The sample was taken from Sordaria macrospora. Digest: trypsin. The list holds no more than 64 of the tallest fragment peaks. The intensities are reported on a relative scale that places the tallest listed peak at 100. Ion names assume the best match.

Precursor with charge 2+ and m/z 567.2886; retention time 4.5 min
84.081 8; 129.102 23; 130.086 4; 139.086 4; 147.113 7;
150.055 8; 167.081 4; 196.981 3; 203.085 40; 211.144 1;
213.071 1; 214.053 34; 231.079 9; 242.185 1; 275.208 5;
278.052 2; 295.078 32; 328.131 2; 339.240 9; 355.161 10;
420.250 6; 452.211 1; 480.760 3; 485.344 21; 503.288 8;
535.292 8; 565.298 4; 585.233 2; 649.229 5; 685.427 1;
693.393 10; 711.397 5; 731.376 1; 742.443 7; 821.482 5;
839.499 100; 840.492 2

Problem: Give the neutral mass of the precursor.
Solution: Multiplying (m/z − 1.00728) by 2 gives a neutral mass of 1132.563 Da.

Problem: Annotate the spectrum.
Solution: {"147.113": "y1 +K", "275.208": "y2 +K", "485.344": "y4 +PL", "685.427": "y6 +AE", "742.443": "y7 +G", "839.499": "y8 +P", "420.250": "y8 2+", "295.078": "b2 +M[+15.9949]M[+15.9949]", "649.229": "b6", "129.102": "y1-H2O", "130.086": "y1-NH3", "821.482": "y8-H2O", "231.079": "b2-CH4SO", "328.131": "b3-CH4SO", "585.233": "b6-CH4SO", "535.292": "precursor-CH4SO 2+", "211.144": "int. PL", "242.185": "int. LK", "339.240": "int. PLK", "355.161": "int. PGAE", "452.211": "int. PGAEP", "565.298": "int. PGAEPL", "84.081": "Imm-K-NH3"}

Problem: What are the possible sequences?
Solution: M[+15.9949]M[+15.9949]PGAEPLKK
ID confidence: 99%